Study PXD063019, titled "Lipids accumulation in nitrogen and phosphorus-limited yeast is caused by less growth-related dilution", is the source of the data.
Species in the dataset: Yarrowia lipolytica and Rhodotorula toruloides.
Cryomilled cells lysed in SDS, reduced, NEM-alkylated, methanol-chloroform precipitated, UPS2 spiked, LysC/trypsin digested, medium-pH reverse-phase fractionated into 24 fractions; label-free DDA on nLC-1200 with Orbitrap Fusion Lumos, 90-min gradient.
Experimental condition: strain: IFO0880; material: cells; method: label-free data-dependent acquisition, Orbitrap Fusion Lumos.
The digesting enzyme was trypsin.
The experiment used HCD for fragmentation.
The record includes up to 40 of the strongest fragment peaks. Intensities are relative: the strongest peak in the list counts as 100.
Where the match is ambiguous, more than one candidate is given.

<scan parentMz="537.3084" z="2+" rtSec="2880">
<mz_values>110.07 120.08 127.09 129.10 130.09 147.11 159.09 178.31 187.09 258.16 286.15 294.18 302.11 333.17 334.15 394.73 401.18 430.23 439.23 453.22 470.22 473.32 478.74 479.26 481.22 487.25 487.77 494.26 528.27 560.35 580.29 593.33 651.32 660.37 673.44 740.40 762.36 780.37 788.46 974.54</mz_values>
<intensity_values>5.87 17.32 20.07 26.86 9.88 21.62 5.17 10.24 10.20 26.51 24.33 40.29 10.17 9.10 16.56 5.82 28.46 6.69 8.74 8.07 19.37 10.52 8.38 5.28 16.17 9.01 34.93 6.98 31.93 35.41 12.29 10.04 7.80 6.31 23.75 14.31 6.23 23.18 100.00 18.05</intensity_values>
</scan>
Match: VWDISGLRK
Assignment confidence: 99%
PTMs: none; Molecular formula: C49H80N14O13; Calculated mass: 1072.6029 Da; Matched intensity: 54%; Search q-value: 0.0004
Explained peaks: 788.46 -> y7+; 560.35 -> y5+; 487.77 -> y8++; 401.18 -> b3+; 129.10 -> y1-H2O+; 258.16 -> a2+; 286.15 -> b2+; 673.44 -> y6+; 147.11 -> y1+; 974.54 -> y8+; 473.32 -> y4+; 302.11 -> int WD; 130.09 -> y1-NH3+; 394.73 -> y7++; 479.26 -> y8-NH3++; 159.09 -> immonium W